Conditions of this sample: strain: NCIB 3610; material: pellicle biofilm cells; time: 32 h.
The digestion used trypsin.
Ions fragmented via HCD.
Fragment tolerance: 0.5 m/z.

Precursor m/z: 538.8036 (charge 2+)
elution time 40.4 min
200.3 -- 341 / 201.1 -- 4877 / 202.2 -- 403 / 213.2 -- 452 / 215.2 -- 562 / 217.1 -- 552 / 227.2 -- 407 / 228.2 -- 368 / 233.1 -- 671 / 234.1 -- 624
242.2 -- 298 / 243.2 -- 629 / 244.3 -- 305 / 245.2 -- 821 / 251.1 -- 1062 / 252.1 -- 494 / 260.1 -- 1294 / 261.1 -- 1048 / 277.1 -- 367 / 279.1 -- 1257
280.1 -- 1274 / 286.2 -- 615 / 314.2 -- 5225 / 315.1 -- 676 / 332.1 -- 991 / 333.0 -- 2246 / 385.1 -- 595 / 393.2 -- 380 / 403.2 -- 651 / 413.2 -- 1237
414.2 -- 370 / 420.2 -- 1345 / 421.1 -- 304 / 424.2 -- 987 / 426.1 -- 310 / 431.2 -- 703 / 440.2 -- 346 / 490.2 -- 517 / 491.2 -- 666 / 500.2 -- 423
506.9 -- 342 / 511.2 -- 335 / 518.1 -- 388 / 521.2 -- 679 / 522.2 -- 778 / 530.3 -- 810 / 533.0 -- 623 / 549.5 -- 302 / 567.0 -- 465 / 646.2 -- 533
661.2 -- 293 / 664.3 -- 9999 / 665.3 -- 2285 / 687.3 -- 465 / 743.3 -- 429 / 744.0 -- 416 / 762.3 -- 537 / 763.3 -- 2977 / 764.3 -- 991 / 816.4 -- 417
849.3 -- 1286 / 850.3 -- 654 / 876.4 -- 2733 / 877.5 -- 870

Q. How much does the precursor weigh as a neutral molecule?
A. In daltons, 1075.593, from (m/z − 1.00728) × 2.

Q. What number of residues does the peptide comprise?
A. The peptide has 10 residues.

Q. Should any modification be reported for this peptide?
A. No, nothing to report.

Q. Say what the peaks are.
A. 420.2 -> y4+; 664.3 -> y6+ +PF; 763.3 -> y7+ +V; 876.4 -> y8+ +I; 201.1 -> b2+ +AE; 314.2 -> b3+ +I; 413.2 -> b4+ +V; 217.1 -> y2-NH3+; 403.2 -> y4-NH3+; 286.2 -> a3+; 385.1 -> a4+; 333.0 -> y3+ or y6++; 414.2 -> b4+ M+1; 421.1 -> y4+ M+1; 665.3 -> y6+ M+1; 764.3 -> y7+ M+1; 877.5 -> y8+ M+1

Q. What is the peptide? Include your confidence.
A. {"AEIVPFSVSK": "near certain, 99%"}